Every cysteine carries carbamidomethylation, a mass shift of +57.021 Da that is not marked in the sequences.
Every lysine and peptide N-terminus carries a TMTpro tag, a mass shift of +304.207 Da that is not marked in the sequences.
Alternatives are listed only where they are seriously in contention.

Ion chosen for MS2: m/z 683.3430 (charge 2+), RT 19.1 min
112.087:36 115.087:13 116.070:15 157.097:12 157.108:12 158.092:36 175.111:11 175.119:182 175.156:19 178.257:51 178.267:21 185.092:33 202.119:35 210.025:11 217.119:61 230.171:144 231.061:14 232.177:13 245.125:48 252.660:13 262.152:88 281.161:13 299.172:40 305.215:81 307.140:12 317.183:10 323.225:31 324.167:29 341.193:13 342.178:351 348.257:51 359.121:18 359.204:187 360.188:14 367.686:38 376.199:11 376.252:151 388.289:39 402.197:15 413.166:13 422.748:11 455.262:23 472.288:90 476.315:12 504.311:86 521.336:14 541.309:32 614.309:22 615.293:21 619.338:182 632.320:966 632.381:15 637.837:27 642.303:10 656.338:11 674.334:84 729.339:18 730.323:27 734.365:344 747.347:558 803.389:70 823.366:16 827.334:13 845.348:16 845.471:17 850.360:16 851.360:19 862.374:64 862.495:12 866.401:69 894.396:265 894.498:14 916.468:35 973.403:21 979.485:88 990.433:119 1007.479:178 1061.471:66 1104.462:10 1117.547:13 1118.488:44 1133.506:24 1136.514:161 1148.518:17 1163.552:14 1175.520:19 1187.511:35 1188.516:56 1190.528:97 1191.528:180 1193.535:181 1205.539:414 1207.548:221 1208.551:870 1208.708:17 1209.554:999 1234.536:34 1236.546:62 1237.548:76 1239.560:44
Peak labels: 112.09 -> imm. R-NH3, 157.10 -> int(PS-CO), 157.11 -> y1-H2O, 158.09 -> y1-NH3, 175.12 -> y1, 185.09 -> int(PS), 231.06 -> int(DD), 245.13 -> y2-NH3, 262.15 -> y2, 305.22 -> intact tag, 341.19 -> y3-H2O, 342.18 -> y3-NH3, 348.26 -> a1, 359.12 -> int(QDD), 359.20 -> y3, 376.25 -> b1, 455.26 -> y4-NH3, 472.29 -> y4, 476.32 -> a2, 504.31 -> b2, 614.31 -> y5-H2O, 615.29 -> y5-NH3, 619.34 -> b3, 632.32 -> y5, 674.33 -> precursor-H2O++, 729.34 -> y6-H2O, 730.32 -> y6-NH3, 734.37 -> b4, 747.35 -> y6, 845.35 -> y7-NH3, 862.37 -> y7, 866.40 -> a5, 894.40 -> b5, 973.40 -> y8-NH3, 979.49 -> a6, 990.43 -> y8, 1007.48 -> b6
Hits:
#1 AQDDCLPSR (prob. 99%)
Chemical formula: C49[13C]7H93N15[15N]2O20S; Calculated mass: 1364.6679 Da; Matched intensity: 50%; Bond coverage: 8 of 8; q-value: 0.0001; Neutral mass: 1364.671 Da; Order taken from the database: none

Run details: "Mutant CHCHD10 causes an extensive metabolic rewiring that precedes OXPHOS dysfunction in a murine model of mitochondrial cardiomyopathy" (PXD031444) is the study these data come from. Source organism: Mus musculus. Sample details: material: heart. The proteins underwent trypsin digestion. The spectra come from Orbitrap Fusion Lumos, and fragmentation was by HCD.